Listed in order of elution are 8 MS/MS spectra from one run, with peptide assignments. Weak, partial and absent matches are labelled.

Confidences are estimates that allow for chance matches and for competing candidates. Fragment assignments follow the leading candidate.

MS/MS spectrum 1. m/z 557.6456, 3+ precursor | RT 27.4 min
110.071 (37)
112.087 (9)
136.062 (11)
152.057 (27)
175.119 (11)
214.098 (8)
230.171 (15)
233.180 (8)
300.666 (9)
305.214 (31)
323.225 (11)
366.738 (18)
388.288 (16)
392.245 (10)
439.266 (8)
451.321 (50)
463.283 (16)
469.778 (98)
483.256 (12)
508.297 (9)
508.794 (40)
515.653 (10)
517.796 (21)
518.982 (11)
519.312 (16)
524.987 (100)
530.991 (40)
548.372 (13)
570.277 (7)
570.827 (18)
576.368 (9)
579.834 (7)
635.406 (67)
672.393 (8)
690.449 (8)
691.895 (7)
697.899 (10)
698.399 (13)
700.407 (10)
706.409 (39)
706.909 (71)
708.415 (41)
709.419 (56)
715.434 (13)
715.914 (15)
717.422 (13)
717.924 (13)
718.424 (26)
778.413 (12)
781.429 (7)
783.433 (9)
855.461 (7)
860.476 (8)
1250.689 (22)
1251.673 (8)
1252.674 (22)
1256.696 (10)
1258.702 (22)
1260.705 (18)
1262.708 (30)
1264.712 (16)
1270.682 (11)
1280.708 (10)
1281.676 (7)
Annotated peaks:
immonium H 110.07
immonium R-NH3 112.09
whole tag 305.21
b4 2+ 366.74
b1 392.25
y1 451.32
b2 463.28
b6-H3PO4 2+ 469.78
p-H3PO4 3+ 524.99
a3 548.37
b3 576.37
y3 635.41
Proposed sequence: [TMTpro]-SAIRHS[Phospho]PSK[TMTpro] (very strong, 98%)

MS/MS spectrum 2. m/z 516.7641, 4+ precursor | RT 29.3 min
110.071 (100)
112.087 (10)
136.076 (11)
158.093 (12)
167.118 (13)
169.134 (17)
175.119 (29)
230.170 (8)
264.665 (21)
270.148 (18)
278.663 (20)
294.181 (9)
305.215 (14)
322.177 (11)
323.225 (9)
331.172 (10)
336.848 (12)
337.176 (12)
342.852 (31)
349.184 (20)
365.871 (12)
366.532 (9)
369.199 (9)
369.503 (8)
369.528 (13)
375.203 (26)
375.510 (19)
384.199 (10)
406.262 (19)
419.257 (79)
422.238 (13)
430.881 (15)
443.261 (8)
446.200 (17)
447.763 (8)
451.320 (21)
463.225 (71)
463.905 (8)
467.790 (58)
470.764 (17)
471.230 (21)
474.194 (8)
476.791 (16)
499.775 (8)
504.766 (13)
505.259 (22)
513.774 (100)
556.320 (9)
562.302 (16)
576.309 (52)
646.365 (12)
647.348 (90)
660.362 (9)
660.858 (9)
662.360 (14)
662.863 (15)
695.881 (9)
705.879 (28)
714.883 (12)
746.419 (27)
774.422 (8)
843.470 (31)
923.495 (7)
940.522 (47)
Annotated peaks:
immonium H 110.07
immonium R-NH3 112.09
y1-NH3 158.09
y1 175.12
b2-NH3 2+ 270.15
b2 2+ 278.66
internal PPV 294.18
whole tag 305.22
b3 2+ 322.18
y3-H2O 331.17
y3 349.18
b7 3+ 375.51
b1 419.26
y8 2+ 422.24
y4-NH3 446.20
y4 463.23
y9 2+ 470.76
b7-H3PO4 2+ 513.77
b2 556.32
b8-H3PO4 2+ 562.30
y5 576.31
y6 647.35
b10-H3PO4 2+ 660.36
b10-H3PO4 2+ M+1 660.86
y13-H3PO4 2+ 662.36
y13-H3PO4 2+ M+1 662.86
b11-H3PO4 2+ 695.88
y14-H3PO4 2+ 705.88
y7 746.42
y8 843.47
y9-NH3 923.50
y9 940.52
Proposed sequence: [TMTpro]-NHSGSRT[Phospho]PPVALNSSR (moderate, 65%) or [TMTpro]-NHSGS[Phospho]RTPPVALNSSR (very weak, 30%)
The doubt is over which residue is modified.

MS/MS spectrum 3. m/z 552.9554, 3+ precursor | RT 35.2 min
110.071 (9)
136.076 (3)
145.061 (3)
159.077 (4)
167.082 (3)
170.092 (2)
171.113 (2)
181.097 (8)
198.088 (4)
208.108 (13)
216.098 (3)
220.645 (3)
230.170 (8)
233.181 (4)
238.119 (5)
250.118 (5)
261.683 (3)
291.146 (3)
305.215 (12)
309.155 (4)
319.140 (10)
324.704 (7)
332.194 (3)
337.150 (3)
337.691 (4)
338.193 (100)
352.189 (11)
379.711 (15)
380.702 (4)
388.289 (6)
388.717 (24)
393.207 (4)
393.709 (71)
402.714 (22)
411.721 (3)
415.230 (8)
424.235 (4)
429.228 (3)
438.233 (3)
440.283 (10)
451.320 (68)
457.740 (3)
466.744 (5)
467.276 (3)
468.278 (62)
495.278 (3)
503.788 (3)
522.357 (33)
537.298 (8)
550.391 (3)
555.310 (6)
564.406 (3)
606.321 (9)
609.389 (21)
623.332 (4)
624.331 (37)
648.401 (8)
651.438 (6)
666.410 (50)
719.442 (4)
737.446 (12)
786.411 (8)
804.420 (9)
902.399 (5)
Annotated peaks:
immonium Y 136.08
internal GS 145.06
internal SA 159.08
internal AGS-H2O 198.09
internal AGS 216.10
y2 2+ 261.68
whole tag 305.22
y4-H2O 2+ 324.70
a1 440.28
y1 451.32
b1 468.28
y2 522.36
b2-H2O 537.30
b2 555.31
y3 609.39
b3-H3PO4 624.33
y4-H2O 648.40
y4 666.41
y5-H2O 719.44
y5 737.45
b5-H2O 902.40
Proposed sequence: [TMTpro]-YSS[Phospho]PTAGSAK[TMTpro] (very strong, 98%)

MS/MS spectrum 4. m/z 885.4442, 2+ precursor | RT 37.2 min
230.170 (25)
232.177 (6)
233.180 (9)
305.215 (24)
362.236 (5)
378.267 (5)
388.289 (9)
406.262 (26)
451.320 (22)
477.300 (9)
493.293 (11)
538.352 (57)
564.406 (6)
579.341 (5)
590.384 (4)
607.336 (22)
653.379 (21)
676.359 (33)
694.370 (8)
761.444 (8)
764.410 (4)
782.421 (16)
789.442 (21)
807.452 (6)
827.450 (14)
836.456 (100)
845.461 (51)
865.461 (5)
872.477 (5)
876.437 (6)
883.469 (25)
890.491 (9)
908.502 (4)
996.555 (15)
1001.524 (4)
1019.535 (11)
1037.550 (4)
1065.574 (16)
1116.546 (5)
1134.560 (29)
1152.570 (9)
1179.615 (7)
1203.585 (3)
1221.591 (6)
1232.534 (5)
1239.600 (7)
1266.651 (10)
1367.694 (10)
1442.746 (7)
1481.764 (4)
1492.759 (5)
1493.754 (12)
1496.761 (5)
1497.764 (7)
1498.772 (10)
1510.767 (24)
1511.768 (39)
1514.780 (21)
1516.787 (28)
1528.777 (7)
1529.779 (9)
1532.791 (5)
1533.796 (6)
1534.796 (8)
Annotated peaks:
whole tag 305.22
a1 378.27
b1 406.26
y1 451.32
b2 493.29
y2 538.35
a3 579.34
b3 607.34
y3 653.38
b4-H2O 676.36
b4 694.37
y4-H2O 764.41
y4 782.42
b5-H2O 789.44
b5 807.45
p-H3PO4 2+ 836.46
y5-H3PO4 865.46
p-H2O 2+ 876.44
b6-H3PO4 890.49
b7-H3PO4 1019.54
y7-H3PO4 1065.57
b8-H3PO4 1134.56
y8-H3PO4 1179.62
b9-H3PO4 1221.59
b8 1232.53
y9-H3PO4 1266.65
Proposed sequence: [TMTpro]-TSNSLT[Phospho]EDSK[TMTpro] (weak, 50%) or [TMTpro]-TSNS[Phospho]LTEDSK[TMTpro] (weak, 50%)
The doubt is over which residue is modified.

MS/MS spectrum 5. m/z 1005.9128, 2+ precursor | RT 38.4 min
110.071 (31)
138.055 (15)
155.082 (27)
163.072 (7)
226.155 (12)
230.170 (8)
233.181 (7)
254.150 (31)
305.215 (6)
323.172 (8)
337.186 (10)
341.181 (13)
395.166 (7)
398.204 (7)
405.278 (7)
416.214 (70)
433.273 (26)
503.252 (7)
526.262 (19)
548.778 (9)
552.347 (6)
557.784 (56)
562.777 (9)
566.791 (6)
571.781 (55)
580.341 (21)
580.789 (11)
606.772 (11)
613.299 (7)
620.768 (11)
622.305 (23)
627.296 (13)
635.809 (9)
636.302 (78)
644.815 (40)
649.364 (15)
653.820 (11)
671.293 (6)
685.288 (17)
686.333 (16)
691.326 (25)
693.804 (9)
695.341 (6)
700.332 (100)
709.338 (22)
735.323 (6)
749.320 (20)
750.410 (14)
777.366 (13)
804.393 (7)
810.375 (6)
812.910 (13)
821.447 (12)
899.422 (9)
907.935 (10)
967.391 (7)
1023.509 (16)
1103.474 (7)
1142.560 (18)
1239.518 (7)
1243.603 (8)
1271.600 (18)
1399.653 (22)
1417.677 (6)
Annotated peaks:
immonium H 110.07
y2 163.07
internal PGV 254.15
whole tag 305.22
internal PGVS 341.18
internal HEQ 395.17
y5-H2O 398.20
a1 405.28
y5 416.21
b1 433.27
y6-H2O 526.26
a2 552.35
b2 580.34
b8-H3PO4 2+ 620.77
b3-H3PO4 649.36
b9-H3PO4 2+ 685.29
b10-H3PO4 2+ 749.32
b4-H3PO4 750.41
y8 810.38
b5-H3PO4 821.45
b7-H3PO4 1103.47
Proposed sequence: [TMTpro]-QFS[Phospho]TAS[Phospho]DHEQPGVSG (strong, 85%) or [TMTpro]-QFST[Phospho]AS[Phospho]DHEQPGVSG (very weak, 10%)
The doubt is over which residue is modified.

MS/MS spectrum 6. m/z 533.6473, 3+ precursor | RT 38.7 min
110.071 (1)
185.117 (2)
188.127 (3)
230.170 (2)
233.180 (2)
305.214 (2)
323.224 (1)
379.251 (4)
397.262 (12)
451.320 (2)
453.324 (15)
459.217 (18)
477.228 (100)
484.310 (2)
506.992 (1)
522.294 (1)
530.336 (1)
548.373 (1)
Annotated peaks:
whole tag 305.21
b2-H3PO4 530.34
Proposed sequence: [TMTpro]-RS[Phospho]LLGIRLMR (weak, 60%)

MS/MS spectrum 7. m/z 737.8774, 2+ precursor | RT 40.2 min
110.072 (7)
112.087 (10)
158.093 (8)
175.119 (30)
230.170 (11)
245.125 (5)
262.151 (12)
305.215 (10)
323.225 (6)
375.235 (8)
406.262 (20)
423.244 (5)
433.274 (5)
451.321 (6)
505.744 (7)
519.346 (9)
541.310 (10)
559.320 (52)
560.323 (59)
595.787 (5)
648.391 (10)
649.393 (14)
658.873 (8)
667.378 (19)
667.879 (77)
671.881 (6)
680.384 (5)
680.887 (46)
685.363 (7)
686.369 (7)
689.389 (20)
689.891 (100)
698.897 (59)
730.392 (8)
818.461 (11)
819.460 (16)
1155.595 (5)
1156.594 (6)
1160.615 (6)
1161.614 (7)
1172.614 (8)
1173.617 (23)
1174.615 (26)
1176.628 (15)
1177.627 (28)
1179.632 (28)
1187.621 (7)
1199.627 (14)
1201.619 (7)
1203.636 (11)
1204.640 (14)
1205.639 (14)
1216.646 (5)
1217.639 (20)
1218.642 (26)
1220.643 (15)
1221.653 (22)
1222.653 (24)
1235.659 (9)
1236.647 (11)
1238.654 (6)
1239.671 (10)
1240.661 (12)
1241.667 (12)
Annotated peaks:
immonium R-NH3 112.09
y1-NH3 158.09
y1 175.12
y2-NH3 245.13
y2 262.15
whole tag 305.22
y3 375.24
b1 406.26
b2 519.35
y5-H2O 541.31
y5 559.32
b3 648.39
b5-H3PO4 818.46
Proposed sequence: [TMTpro]-TIETS[Phospho]PSLSR (strong, 90%) or [TMTpro]-TIET[Phospho]SPSLSR (very weak, 10%)
The doubt is over which residue is modified.

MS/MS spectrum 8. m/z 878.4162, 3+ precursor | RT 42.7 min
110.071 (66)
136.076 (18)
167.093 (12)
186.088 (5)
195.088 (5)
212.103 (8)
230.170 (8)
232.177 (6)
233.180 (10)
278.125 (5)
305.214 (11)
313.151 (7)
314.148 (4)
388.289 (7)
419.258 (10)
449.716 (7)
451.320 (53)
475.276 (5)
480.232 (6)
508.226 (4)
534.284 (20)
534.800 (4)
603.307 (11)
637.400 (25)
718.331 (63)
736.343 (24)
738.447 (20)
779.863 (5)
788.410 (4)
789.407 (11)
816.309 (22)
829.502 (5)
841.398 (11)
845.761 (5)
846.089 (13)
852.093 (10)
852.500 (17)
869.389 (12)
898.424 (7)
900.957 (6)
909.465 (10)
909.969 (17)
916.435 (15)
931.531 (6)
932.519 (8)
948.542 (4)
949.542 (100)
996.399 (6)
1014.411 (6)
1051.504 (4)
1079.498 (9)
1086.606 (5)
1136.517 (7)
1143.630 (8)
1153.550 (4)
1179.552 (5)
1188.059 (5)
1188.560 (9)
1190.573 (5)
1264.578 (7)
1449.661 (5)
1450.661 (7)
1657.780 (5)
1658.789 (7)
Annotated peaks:
immonium H 110.07
immonium Y 136.08
internal GH-CO 167.09
internal GQ 186.09
internal GH 195.09
internal PN 212.10
whole tag 305.21
internal PNT 313.15
internal GQQ 314.15
b1 419.26
y1 451.32
y5 2+ 475.28
b2 534.28
y6-H2O 2+ 534.80
b3-H3PO4 603.31
y2 637.40
b4-H3PO4 718.33
y3 738.45
b4 816.31
p-H3PO4 3+ 845.76
p-H3PO4 3+ M+1 846.09
y13-NH3 2+ 900.96
y13 2+ 909.47
y13 2+ M+1 909.97
b6-H3PO4 916.44
y5-H2O 931.53
y5-NH3 932.52
y5 949.54
b6-H2O 996.40
b6 1014.41
b7-H3PO4 1079.50
y6 1086.61
b8-H3PO4 1136.52
y7 1143.63
b9-H3PO4 1264.58
b11-H3PO4 1449.66
b11-H3PO4 M+1 1450.66
Proposed sequence: [TMTpro]-NDS[Phospho]DPTYGQQGHPNTWK[TMTpro] (very strong, 99%)

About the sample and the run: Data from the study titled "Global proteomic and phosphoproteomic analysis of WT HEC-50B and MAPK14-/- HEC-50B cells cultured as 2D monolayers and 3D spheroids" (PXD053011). Sample source (organism): Homo sapiens. The digest was prepared with trypsin. Setup: Orbitrap Exploris 480, HCD.